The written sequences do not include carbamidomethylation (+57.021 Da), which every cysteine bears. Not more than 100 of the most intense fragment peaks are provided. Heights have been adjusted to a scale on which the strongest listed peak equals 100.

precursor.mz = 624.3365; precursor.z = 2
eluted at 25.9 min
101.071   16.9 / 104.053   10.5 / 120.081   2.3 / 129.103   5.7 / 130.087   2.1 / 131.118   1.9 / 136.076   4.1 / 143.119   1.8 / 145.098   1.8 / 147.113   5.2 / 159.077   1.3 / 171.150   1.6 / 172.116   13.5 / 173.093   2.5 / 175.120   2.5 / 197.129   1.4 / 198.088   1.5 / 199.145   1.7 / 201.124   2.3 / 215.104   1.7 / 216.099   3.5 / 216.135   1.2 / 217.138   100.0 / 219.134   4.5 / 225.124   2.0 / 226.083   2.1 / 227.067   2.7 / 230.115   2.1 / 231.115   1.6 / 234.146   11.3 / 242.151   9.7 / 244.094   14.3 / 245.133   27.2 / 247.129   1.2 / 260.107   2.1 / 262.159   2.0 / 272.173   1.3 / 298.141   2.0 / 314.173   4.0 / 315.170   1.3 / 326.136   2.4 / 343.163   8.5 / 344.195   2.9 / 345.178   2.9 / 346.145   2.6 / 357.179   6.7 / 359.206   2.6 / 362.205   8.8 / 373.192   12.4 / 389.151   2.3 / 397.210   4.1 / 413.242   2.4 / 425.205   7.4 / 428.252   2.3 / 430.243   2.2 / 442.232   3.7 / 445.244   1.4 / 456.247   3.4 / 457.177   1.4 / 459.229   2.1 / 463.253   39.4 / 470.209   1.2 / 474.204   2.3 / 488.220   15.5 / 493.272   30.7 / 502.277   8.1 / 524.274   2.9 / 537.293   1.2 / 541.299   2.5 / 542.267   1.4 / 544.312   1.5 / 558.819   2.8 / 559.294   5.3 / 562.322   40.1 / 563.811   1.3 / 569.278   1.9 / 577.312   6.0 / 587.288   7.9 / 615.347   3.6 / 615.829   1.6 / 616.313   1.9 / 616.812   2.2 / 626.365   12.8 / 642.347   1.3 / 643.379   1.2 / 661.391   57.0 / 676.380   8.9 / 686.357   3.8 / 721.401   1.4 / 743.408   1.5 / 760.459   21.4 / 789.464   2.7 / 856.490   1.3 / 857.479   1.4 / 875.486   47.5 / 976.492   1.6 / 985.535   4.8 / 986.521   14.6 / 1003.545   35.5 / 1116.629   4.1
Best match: MLQDVVVTQSK (99%)
Modified residues: none
Theoretical neutral mass: 1246.6591 Da
Precursor error: -0.5 ppm
Share of listed intensity explained: 82%
Bonds covered: 10 of 10
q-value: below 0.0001
Precursor neutral mass: 1246.658 Da
Fragment ions: 101.071: Imm-Q | 104.053: Imm-M | 129.103: y1-H2O+ | 130.087: y1-NH3+ | 147.113: y1+ | 171.150: internal VV-CO | 198.088: internal QS-H2O | 199.145: internal VV | 201.124: internal VT | 215.104: internal DV | 216.099: internal QS | 216.135: y2-H2O+ | 217.138: a2+ | 230.115: internal TQ | 234.146: y2+ | 242.151: internal LQ | 244.094: internal QD | 245.133: b2+ | 314.173: internal DVV | 343.163: internal QDV | 344.195: y3-H2O+ | 345.178: y3-NH3+ | 357.179: internal LQD | 362.205: y3+ | 373.192: b3+ | 413.242: internal DVVV | 428.252: internal VVTQ | 442.232: internal QDVV | 445.244: y4-H2O+ | 456.247: internal LQDV | 463.253: y4+ | 470.209: b4-H2O+ | 488.220: b4+ | 493.272: y9-H2O++ | 502.277: y9++ | 544.312: y5-H2O+ | 558.819: y10++ | 559.294: a5+ | 562.322: y5+ | 569.278: b5-H2O+ | 587.288: b5+ | 615.829: precursor-NH3++ | 643.379: y6-H2O+ | 661.391: y6+ | 686.357: b6+ | 760.459: y7+ | 857.479: y8-H2O+ | 875.486: y8+ | 985.535: y9-H2O+ | 986.521: y9-NH3+ | 1003.545: y9+ | 1116.629: y10+
Another precursor seems to contribute: ASSQSIVFASPR (2+), giving 159.077: b2+ | 175.120: y1+ | 272.173: y2+ | 359.206: y3+ | 430.243: y4+ | 577.312: y5+ | 676.380: y6+ | 789.464: y7+

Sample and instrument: Protease used: trypsin. Instrument: Orbitrap Fusion Lumos, HCD.